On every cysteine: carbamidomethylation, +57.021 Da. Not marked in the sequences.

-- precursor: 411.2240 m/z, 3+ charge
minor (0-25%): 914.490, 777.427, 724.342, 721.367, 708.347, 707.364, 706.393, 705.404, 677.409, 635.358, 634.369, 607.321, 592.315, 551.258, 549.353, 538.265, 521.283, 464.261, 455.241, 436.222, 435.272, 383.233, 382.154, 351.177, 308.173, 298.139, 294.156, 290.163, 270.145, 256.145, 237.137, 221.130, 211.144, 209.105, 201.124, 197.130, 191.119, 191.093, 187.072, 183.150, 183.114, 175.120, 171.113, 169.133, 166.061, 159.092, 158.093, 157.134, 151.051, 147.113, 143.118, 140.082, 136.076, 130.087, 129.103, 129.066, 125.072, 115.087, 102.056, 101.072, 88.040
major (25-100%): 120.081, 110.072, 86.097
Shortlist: {"FAVHAVGDFLR": 0.99}
Explained intensity: 63%; Bonds covered: 6 of 10; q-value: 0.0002; Protein match: Metal chaperone YciC (yciC1, A0ABY3YXQ1); Location: 300-310; Protein's organism: Streptomyces rimosus; Measured neutral mass: 1230.650 Da
Interpreted peaks:
| m/z | ion |
|---|---|
| 86.097 | immonium L/I |
| 88.040 | immonium D |
| 110.072 | immonium H |
| 120.081 | immonium F |
| 143.118 | internal AV-CO |
| 158.093 | y1-NH3 |
| 171.113 | internal AV |
| 175.120 | y1 |
| 191.119 | a2 |
| 209.105 | internal HA |
| 237.137 | internal VH |
| 308.173 | internal AVH |
| 435.272 | y3 |
| 455.241 | b4 |
| 607.321 | y5 |
| 706.393 | y6 |
| 777.427 | y7 |
| 914.490 | y8 |

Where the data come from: Sample species: Streptomyces rimosus subsp. rimosus. The protease here was trypsin. Which instrument? Q Exactive HF. These are deconvoluted peaks, so an ion of higher charge, the precursor included, can appear at its 1+ m/z.